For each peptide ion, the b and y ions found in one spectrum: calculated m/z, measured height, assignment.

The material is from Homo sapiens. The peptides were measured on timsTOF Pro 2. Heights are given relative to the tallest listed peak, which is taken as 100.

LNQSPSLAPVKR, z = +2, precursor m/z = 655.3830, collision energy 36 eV
228.134 55 b2
356.193 46 b3
443.225 36 b4
499.335 33 y4
570.372 52 y5
683.456 65 y6
770.488 28 y7
867.541 100 y8
954.573 47 y9
1082.632 24 y10
1196.675 26 y11

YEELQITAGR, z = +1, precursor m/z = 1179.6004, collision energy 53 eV
422.156 51 b3
645.368 98 y6
663.298 100 b5
758.452 63 y7
887.495 67 y8

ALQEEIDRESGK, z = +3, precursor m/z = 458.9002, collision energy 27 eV
531.757 36 y9++
595.786 100 y10++
691.337 36 y6
804.421 4 y7
933.464 19 y8
1062.506 20 y9

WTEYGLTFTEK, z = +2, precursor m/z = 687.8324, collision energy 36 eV
276.155 93 y2
288.134 76 b2
377.203 78 y3
524.271 100 y4
625.319 49 y5
738.403 47 y6
795.425 50 y7
851.393 80 b7
958.488 55 y8
1087.531 52 y9
1188.578 70 y10